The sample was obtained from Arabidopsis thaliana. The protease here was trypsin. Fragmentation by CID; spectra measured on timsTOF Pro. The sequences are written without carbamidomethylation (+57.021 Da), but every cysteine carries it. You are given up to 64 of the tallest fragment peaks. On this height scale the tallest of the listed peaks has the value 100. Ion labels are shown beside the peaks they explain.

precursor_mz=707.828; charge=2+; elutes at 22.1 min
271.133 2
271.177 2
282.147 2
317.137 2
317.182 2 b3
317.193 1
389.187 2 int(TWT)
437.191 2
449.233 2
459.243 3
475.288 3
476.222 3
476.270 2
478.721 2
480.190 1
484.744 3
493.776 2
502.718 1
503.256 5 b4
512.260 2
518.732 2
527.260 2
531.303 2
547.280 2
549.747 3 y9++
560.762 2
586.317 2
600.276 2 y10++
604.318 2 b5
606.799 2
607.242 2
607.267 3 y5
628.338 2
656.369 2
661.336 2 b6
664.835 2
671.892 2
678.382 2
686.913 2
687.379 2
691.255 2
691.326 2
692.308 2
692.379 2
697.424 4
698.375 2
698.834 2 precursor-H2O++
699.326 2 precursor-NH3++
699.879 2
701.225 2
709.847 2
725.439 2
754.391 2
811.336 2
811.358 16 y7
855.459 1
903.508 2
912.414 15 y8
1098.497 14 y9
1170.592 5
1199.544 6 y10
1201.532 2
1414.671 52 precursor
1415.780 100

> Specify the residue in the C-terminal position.
Arginine (R)

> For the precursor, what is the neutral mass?
Mass (neutral) 1413.641 Da, computed as (m/z − 1.00728) × 2.

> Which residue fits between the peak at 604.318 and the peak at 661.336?
The gap equals 57.018 and corresponds to glycine (G), which has a residue mass of 57.021.

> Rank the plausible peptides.
SKTWTGFCGNTR - confident, 99%

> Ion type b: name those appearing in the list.
b3, b4, b5 and b6.

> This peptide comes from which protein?
Defensin-like protein 19 (PDF1.4, P82787), residues 35 to 46.